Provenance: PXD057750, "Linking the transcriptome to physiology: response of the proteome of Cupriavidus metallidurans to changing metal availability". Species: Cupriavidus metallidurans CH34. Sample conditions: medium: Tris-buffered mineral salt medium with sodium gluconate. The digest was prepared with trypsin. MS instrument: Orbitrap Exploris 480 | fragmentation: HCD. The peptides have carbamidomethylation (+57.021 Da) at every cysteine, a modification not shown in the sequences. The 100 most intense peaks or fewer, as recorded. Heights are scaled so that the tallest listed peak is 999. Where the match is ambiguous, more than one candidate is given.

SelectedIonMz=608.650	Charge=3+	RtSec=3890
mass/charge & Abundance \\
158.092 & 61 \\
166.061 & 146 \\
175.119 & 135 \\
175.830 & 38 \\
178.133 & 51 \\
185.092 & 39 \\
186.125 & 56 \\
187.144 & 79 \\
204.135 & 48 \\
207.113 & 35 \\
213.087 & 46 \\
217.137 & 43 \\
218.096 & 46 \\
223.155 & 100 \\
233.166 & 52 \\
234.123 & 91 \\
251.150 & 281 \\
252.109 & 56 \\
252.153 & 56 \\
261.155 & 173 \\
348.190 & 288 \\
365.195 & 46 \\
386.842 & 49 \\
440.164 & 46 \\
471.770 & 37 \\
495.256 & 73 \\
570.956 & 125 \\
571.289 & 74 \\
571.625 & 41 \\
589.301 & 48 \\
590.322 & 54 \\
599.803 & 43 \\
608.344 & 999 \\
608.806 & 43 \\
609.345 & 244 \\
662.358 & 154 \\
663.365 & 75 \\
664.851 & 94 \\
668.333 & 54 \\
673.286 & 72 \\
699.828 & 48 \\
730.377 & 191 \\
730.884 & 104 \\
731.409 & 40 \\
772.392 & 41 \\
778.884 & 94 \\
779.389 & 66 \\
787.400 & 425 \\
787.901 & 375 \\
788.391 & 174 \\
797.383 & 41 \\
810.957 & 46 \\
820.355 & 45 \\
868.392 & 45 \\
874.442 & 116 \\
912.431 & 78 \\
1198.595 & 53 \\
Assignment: LHNMIANRPDWTLSR [90%]
PTMs: none
Molecular formula: C79H126N26O22S
Theoretical neutral mass: 1822.9261 Da
Cleavages seen: 7 of 14
Organism: Cupriavidus metallidurans
Neutral mass: 1822.928 Da
Stretches of unproven order: I5-R8, P9-D10, W11-S14
Interpreted peaks: 787.400 -> y13 2+ | 787.901 -> y13 2+ M+1 | 251.150 -> b2 | 730.377 -> y12 2+ | 662.358 -> y5 | 175.119 -> y1 | 570.956 -> y14 3+ | 874.442 -> y7 | 730.884 -> y12 2+ M+1 | 223.155 -> a2 | 778.884 -> y13-NH3 2+ | 664.851 -> y11 2+ | 663.365 -> y5 M+1 | 571.289 -> y14 3+ M+1 | 779.389 -> y13-NH3 2+ M+1 | 158.092 -> y1-NH3 | 252.153 -> b2 M+1 | 252.109 -> internal-HN | 1198.595 -> y10-NH3 | 365.195 -> b3 | 213.087 -> internal-PD | 599.803 -> y10-NH3 2+ | 571.625 -> y14 3+ M+2 | 185.092 -> internal-PD-CO